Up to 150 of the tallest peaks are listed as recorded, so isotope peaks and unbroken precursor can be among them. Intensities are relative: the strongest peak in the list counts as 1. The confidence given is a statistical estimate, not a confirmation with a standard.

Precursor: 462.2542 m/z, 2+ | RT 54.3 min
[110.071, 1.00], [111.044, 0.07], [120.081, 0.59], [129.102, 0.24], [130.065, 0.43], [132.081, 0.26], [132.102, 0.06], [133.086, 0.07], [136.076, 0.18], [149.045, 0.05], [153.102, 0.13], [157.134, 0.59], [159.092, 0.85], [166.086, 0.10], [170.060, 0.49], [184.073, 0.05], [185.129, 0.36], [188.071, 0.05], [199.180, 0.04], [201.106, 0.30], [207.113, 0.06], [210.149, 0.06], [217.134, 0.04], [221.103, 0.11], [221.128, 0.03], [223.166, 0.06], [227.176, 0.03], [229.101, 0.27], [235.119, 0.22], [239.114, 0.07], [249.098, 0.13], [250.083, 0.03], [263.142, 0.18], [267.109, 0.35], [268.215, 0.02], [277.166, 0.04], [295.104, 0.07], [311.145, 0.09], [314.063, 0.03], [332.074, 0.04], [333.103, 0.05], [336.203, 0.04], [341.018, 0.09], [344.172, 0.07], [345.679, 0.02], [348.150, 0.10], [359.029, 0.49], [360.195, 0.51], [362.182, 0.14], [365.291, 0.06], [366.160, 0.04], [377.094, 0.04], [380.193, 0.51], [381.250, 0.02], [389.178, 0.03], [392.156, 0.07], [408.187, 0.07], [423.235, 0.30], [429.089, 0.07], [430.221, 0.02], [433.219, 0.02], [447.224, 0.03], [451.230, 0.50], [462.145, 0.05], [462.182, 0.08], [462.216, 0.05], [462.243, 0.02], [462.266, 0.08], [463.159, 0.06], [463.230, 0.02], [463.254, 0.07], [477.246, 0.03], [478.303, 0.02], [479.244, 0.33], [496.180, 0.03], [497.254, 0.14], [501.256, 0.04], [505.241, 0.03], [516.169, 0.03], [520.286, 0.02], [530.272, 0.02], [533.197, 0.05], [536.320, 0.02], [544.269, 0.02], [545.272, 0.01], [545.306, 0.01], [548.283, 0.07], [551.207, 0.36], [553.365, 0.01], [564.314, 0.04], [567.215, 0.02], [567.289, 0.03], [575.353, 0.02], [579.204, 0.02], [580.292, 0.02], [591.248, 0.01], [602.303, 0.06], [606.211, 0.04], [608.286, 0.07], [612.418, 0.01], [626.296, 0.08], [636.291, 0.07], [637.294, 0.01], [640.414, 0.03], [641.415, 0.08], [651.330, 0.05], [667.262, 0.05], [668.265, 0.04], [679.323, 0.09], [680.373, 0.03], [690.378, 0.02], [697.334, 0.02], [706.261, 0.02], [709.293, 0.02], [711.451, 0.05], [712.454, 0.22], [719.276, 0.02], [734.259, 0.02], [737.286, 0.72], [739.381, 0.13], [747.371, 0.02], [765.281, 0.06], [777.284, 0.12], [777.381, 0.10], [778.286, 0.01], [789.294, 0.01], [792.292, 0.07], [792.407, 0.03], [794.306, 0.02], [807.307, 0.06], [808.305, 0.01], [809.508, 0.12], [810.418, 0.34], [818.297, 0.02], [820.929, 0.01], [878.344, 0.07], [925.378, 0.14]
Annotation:
  132.102 y1
  263.142 y2
  360.195 y3
  497.254 y4
  626.296 y5
  739.381 y6
  810.418 y7
  185.129 b2
  564.314 b5
  792.407 b7
  479.244 y4-H2O
  608.286 y5-H2O
  157.134 a2
  536.320 a5
  362.182 int LEH-H2O
  366.160 int HPM
  380.193 int LEH
  451.230 int ALEH
  477.246 int LEHP
  110.071 immonium H
Match: IALEHPML, very strong, 99%
Monoisotopic mass: 922.4946 Da; Error: -0.8 ppm; Explained intensity: 32%; Bonds covered: 7 of 7; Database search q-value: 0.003; Protein: Muskelin (MKLN1, Q9UL63); Species: Homo sapiens; Residues whose order the peaks leave open: none

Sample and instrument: Taxon: Homo sapiens. Recorded for this sample: material: lung tumor tissue; clinical group: non-small cell lung carcinoma; extract: MHC class I immunoprecipitation (W6/32), eluted peptides. Prep note: protease digestion skipped. MS instrument: orbitrap.